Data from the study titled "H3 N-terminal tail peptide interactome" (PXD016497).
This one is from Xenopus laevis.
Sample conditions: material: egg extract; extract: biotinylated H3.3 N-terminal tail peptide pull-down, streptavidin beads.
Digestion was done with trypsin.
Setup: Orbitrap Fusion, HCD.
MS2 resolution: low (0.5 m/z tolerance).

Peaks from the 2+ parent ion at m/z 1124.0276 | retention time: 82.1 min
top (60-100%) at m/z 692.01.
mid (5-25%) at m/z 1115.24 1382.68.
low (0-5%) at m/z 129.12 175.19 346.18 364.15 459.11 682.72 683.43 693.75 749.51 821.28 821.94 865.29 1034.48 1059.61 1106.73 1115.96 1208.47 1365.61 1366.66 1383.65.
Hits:
#1 EFSIESGDPFSPFAFSNGRR, fairly confident, 90%
Formula: C101H143N27O32; Theoretical neutral mass: 2246.0392 Da; Precursor error: +0.6 ppm; Cleavages seen: 5 of 19; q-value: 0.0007; Protein match: Methylcrotonoyl-CoA carboxylase subunit alpha, mitochondrial (mccc1.S, Q6GMB7); Protein positions: 519-538; Protein's organism: Xenopus laevis; Measured neutral mass: 2246.041 Da
Peak assignments:
y1+	175.19
b3-H2O+	346.18
b3+	364.15
y12++	692.01
y15++	821.28
b8+	865.29
y9-NH3+	1034.48
y19++	1059.61
parent-H2O++	1115.24
y12-NH3+	1365.61
y12-NH3+ M+1	1366.66
y12+	1382.68
y12+ M+1	1383.65